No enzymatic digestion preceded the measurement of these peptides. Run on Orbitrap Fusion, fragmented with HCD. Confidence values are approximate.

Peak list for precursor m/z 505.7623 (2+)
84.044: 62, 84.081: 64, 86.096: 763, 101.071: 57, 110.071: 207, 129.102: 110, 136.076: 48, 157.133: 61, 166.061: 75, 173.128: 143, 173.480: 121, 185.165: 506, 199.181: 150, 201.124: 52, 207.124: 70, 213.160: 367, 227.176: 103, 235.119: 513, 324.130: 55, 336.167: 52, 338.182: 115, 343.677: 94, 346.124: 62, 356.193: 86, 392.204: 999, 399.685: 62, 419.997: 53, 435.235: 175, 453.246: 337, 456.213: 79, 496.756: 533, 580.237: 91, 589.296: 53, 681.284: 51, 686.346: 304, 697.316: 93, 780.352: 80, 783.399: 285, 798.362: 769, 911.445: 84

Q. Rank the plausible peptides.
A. VLTEDPHTV
Estimated probability: 99%

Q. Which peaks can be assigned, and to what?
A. 798.362 (y7), 86.096 (imm(L/I)), 496.756 (prec-H2O 2+), 235.119 (int. PH), 185.165 (a2), 213.160 (b2), 453.246 (y4), 110.071 (imm(H)), 435.235 (y4-H2O), 338.182 (y3-H2O), 697.316 (y6), 356.193 (y3), 911.445 (y8), 780.352 (y7-H2O), 207.124 (int. PH-CO), 84.044 (imm(E-H2O)), 346.124 (int. TED), 399.685 (y7 2+), 201.124 (y2-H2O), 336.167 (int. PHT)

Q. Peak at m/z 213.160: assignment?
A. Peak at m/z 213.160, assigned b2: the first 2 residues (VL), charge 1+.

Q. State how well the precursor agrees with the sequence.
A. Referenced to the computed m/z of 505.7613, the error is +2.0 ppm.